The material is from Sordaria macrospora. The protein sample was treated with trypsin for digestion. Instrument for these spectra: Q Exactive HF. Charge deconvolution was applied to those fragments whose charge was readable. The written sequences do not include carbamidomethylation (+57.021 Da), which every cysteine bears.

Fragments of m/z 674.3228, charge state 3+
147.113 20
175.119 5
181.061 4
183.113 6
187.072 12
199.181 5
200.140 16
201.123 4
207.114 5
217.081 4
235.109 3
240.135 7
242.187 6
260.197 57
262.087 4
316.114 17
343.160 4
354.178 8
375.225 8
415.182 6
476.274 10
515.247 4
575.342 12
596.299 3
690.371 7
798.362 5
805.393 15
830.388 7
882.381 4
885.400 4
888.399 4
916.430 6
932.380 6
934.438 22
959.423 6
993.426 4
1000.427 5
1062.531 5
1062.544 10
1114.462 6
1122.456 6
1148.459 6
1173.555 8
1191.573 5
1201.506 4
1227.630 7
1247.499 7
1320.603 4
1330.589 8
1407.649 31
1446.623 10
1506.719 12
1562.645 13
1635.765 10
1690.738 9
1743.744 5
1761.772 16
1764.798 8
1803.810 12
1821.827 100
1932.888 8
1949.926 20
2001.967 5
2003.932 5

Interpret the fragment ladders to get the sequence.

Precursor at m/z 674.3228 and 3+, hence neutral mass 2019.947 Da.

y-ion series, C-terminus onward, starting at 19.018 (water plus a proton):
y1 147.113: +128.095 = K
y2 260.197: +113.084 = L/I
y3 375.225: +115.028 = D
y4 476.274: +101.049 = T
y5 575.342: +99.068 = V
y6 690.371: +115.029 = D
y7 805.393: +115.022 = D
y8 934.438: +129.045 = E
y9 1062.531: +128.093 = K
y10 1191.573: +129.042 = E
y11 1320.603: +129.030 = E
y12 1407.649: +87.046 = S
y13 1506.719: +99.070 = V
y14 1635.765: +129.046 = E
y15 1764.798: +129.033 = E
y16 1821.827: +57.029 = G
y17 1949.926: +128.099 = K
Going from the last y ion to the whole peptide (MH+): 71.03 = A

b ions in order from the N-terminus, measured from a proton (1.007):
b2 200.140: +199.133 = possibly A + K
b(n) 515.247: +315.107 = possibly E + W
b(n) 830.388: +315.141 = possibly E + W
b(n) 959.423: +129.035 = E
b(n) 1446.623: +487.200 = a gap (residues unknown)
b(n) 1761.772: +315.149 = a gap (residues unknown)
MH+ minus water minus the last b ion: 241.17 = possibly K + L/I

Peptide matched to the spectrum: AKGEEVSEEKEDDVTDLK, computed mass 2019.948 Da. The steps do not tell L from I, so the letters chosen there are not shown by the ladders.

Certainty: 0.99
Fragment assignments: y1 (147.113) | y2 (260.197) | y3 (375.225) | y4 (476.274) | y5 (575.342) | y6 (690.371) | y7 (805.393) | y8 (934.438) | y9 (1062.531) | y10 (1191.573) | y10(2+) (596.299) | y11 (1320.603) | y12 (1407.649) | y13 (1506.719) | y14 (1635.765) | y15 (1764.798) | y16 (1821.827) | y17 (1949.926) | b2 (200.140) | b5 (515.247) | b8 (830.388) | b9 (959.423) | b13 (1446.623) | b16 (1761.772) | y2-18 (242.187) | y8-18 (916.430) | y10-18 (1173.555) | y16-18 (1803.810) | y17-17 (1932.888) | b2-17 (183.113) | b3-17 (240.135) | b16-18 (1743.744) | int GE (187.072) | int VT (201.123) | int SE (217.081) | int GEE (316.114) | int GEEV (415.182)